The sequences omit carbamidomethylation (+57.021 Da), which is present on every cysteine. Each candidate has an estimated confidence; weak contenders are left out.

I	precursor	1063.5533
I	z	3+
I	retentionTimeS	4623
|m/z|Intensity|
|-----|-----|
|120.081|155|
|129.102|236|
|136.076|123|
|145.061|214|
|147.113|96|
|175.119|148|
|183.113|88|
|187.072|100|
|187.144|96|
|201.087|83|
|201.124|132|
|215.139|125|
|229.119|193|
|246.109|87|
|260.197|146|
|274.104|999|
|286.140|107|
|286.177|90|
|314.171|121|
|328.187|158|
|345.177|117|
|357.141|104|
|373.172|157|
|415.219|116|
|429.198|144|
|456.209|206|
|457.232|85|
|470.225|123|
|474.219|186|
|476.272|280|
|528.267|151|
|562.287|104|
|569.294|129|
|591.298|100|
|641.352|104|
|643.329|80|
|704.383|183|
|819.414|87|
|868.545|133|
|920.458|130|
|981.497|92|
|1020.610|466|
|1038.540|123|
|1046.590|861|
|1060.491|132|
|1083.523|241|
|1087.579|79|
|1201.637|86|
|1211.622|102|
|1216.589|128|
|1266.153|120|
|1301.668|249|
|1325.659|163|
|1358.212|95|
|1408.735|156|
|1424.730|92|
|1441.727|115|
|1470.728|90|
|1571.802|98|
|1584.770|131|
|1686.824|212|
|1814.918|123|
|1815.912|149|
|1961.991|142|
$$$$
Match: SGEVTLAEIDVIFKDFVNKYTDLDSELK (99%)
Molecular formula: C144H226N32O49
Calculated mass: 3187.6176 Da
Intensity explained: 71%
Backbone bonds with an ion: 23 of 27
Precursor neutral mass: 3187.638 Da
Marked peaks: 120.081 = imm. F; 129.102 = y(1)-H2O; 136.076 = imm. Y; 145.061 = b(2); 147.113 = y(1); 183.113 = VT-H2O internal; 187.072 = GE internal; 187.144 = TL-CO internal; 201.087 = AE internal; 201.124 = VT internal; 215.139 = TL internal; 229.119 = EV internal; 246.109 = a(3); 260.197 = y(2); 274.104 = b(3); 286.140 = GEV internal; 286.177 = TLA internal; 314.171 = LAE internal; 328.187 = IDV internal; 345.177 = a(4); 373.172 = b(4); 415.219 = TLAE internal; 429.198 = AEID internal; 456.209 = b(5)-H2O; 457.232 = EIDV internal; 474.219 = b(5); 476.272 = y(4); 569.294 = b(6)-H2O; 591.298 = y(5); 704.383 = y(6); 819.414 = y(7); 920.458 = y(8); 981.497 = y(16)(2+); 1083.523 = y(9); 1087.579 = y(18)(2+); 1201.637 = y(20)(2+); 1211.622 = y(10); 1266.153 = y(21)(2+); 1301.668 = y(22)(2+); 1325.659 = y(11); 1358.212 = y(23)(2+); 1408.735 = y(24)(2+); 1424.730 = y(12); 1571.802 = y(13); 1686.824 = y(14); 1814.918 = y(15); 1815.912 = y(15) iso1; 1961.991 = y(16)

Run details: The sample derives from Homo sapiens. The digest was prepared with trypsin. Fragmented using HCD.